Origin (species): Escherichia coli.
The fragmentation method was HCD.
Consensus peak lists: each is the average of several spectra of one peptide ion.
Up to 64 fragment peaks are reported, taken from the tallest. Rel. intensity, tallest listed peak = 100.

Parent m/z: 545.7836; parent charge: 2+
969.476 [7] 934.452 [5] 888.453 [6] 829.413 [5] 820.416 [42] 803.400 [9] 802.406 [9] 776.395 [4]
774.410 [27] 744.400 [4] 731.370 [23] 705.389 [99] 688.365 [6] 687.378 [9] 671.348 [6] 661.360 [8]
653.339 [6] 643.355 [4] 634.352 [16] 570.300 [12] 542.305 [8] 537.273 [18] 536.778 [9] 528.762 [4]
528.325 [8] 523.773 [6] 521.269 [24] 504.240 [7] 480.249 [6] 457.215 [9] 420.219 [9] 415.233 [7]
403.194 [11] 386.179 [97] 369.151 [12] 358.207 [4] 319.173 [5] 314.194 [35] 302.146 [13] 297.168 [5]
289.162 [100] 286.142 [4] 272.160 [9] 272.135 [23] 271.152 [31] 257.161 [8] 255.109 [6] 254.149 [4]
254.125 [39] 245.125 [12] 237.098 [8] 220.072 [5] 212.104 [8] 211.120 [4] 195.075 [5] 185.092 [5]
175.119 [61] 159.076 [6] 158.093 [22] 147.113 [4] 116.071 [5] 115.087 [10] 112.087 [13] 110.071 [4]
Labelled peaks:
| m/z | ion |
|---|---|
| 175.12 | y1 +R |
| 319.17 | y3 +GS |
| 420.22 | y4 +T |
| 521.27 | y5 +T |
| 634.35 | y6 +I |
| 705.39 | y7 +A |
| 820.42 | y8 +N[Deamidated] |
| 271.15 | b2 +NR |
| 386.18 | b3 +N[Deamidated] |
| 457.22 | b4 +A |
| 570.30 | b5 +I |
| 671.35 | b6 +T |
| 829.41 | b8 +TG |
| 158.09 | y1-NH3 |
| 245.13 | y2-NH3 |
| 302.15 | y3-NH3 |
| 403.19 | y4-NH3 |
| 504.24 | y5-NH3 |
| 687.38 | y7-H2O |
| 688.37 | y7-NH3 |
| 802.41 | y8-H2O |
| 480.25 | y9-NH3 2+ |
| 254.13 | b2-NH3 |
| 369.15 | b3-NH3 |
| 653.34 | b6-H2O |
| 542.31 | a5 |
| 643.36 | a6 |
| 536.78 | precursor-H2O 2+ |
| 537.27 | precursor-NH3 2+ |
| 159.08 | int(TG) |
| 272.14 | int(RN[Deamidated]) |
| 112.09 | imm. R-NH3 |
| 272.16 | b2 13C |
| 803.40 | y8-H2O 13C |
Interpretation: NRN[Deamidated]AITTGSR
Confidence: 99%
Chemical formula: C42H75N17O17
Calculated mass: 1089.5527 Da
Share of listed intensity explained: 67%
Cleavages seen: 8 of 9
Species: Escherichia coli
Residues the ladder does not order: N1-R2